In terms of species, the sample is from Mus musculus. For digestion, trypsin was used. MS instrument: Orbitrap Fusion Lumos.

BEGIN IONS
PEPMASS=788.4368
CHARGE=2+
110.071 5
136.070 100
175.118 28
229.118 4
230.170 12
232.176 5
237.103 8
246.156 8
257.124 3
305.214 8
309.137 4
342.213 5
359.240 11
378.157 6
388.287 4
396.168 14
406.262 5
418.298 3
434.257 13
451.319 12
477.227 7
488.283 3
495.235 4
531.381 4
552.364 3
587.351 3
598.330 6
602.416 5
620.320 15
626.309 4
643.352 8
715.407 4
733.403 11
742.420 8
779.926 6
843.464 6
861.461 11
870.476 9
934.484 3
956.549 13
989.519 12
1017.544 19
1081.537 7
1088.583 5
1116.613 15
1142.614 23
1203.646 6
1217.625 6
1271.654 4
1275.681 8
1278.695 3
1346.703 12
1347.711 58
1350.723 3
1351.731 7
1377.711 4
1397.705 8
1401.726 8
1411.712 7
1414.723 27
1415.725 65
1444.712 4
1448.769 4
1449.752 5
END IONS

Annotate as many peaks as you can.
ion	m/z
y1 +R	175.118
y2 +A	246.156
y3 +L	359.240
y4 +E	488.283
y5 +V	587.351
y6 +Q	715.407
y7 +Q	843.464
y8 +L	956.549
y10 +GE	1142.614
b1 +(+304.21)-E	434.257
b3 +GE	620.320
b4 +L	733.403
b5 +Q	861.461
b6 +Q	989.519
b7 +V	1088.583
b8 +E	1217.625
y3-NH3	342.213
a1	406.262
parent-NH3^2	779.926
whole tag	305.214

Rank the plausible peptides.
{"(+304.21)-EGELQQVELAR": "99%"}

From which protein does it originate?
Trichoplein keratin filament-binding protein (Tchp, Q3TVW5), residues 306 to 316.

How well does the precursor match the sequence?
The calculated m/z is 788.4367, so the error is +0.1 ppm.

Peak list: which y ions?
y1, y2, y3, y4, y5, y6, y7, y8 and y10.